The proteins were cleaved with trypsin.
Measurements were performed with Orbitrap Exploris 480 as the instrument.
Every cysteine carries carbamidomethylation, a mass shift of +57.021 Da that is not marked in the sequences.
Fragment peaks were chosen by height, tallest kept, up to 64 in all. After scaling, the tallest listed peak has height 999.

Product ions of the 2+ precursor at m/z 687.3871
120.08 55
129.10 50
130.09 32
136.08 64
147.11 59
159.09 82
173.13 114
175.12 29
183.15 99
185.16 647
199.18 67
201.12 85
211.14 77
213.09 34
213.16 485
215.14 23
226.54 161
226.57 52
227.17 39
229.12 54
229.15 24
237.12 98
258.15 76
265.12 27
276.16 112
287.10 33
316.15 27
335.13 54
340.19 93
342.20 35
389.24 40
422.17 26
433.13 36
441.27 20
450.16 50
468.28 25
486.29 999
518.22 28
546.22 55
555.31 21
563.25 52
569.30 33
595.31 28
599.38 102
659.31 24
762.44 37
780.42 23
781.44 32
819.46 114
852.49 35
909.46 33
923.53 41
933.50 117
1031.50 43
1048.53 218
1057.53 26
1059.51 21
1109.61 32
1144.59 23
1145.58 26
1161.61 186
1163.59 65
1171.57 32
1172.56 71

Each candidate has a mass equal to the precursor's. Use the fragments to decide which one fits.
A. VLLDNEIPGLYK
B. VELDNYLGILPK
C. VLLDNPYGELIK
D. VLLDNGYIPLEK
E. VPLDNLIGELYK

It is D, VLLDNGYIPLEK.

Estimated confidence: 0.99
Peaks accounted for:
y(1)-18	129.10
y(1)-17	130.09
imm Y	136.08
y(1)	147.11
internal IP-28	183.15
a(2)	185.16
internal LL-28	199.18
internal LD-28	201.12
internal IP	211.14
b(2)	213.16
internal LL	227.17
internal LD	229.12
y(2)-18	258.15
y(2)	276.16
internal DNG	287.10
internal NGY	335.13
internal PLE	340.19
internal LLD	342.20
y(3)	389.24
b(4)	441.27
internal DNGY	450.16
y(4)-18	468.28
y(4)	486.29
b(5)	555.31
b(6)-17	595.31
y(5)	599.38
y(6)	762.44
y(7)	819.46
y(8)	933.50
y(9)-17	1031.50
y(9)	1048.53
y(10)-17	1144.59
y(10)	1161.61